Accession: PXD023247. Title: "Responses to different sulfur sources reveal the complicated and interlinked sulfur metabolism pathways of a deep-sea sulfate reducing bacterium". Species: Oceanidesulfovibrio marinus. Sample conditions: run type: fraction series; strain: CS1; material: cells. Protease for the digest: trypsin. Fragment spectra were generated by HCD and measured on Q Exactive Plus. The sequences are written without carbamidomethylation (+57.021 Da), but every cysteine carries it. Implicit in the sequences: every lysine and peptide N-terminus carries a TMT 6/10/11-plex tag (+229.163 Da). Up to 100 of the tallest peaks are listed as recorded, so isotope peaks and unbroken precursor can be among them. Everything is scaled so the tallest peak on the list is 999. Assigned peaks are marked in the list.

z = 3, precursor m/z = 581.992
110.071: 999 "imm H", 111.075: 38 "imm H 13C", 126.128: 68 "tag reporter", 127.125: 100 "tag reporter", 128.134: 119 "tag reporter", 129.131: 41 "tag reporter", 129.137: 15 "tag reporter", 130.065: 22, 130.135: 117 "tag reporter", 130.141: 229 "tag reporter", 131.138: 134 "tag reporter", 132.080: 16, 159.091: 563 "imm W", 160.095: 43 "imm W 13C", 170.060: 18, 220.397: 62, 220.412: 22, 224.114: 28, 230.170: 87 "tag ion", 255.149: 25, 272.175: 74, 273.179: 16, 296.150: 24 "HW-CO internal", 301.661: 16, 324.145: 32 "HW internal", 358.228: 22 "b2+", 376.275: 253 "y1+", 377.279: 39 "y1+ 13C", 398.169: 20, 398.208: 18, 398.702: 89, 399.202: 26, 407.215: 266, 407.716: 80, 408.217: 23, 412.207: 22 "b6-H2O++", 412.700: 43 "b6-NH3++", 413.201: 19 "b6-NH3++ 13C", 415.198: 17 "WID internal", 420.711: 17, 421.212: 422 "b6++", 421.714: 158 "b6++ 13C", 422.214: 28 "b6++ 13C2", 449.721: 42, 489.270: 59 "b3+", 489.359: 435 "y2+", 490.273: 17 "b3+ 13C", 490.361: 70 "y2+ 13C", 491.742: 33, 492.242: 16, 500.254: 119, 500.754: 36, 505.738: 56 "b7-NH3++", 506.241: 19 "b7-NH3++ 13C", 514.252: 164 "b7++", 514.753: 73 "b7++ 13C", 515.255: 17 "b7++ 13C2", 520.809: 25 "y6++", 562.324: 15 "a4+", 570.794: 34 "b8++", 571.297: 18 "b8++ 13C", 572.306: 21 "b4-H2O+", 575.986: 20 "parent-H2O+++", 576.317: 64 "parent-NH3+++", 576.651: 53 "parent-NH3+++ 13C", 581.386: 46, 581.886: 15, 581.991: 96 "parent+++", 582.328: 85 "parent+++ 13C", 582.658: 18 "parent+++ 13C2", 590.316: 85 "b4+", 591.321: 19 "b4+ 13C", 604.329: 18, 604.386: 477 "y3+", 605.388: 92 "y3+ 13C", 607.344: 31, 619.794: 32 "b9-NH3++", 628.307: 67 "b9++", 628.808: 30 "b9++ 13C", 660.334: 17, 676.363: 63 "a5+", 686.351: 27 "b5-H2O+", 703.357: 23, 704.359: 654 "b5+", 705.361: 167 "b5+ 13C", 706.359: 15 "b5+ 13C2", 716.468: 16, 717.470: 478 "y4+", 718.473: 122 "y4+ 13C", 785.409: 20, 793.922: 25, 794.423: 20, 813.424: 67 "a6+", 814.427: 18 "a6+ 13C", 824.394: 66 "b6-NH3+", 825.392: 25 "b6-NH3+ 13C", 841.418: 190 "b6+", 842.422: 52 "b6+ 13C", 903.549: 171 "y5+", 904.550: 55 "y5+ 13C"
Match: GAMTNHWIDIK
Confidence: almost certain, 99%
Molecular formula: C73[13C]8H128N18[15N]2O20S; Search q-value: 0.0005; Source protein: Formate dehydrogenase-N subunit alpha (fdnG, A0ABX6NFB8); Residues: 204-214; Neutral mass: 1742.954 Da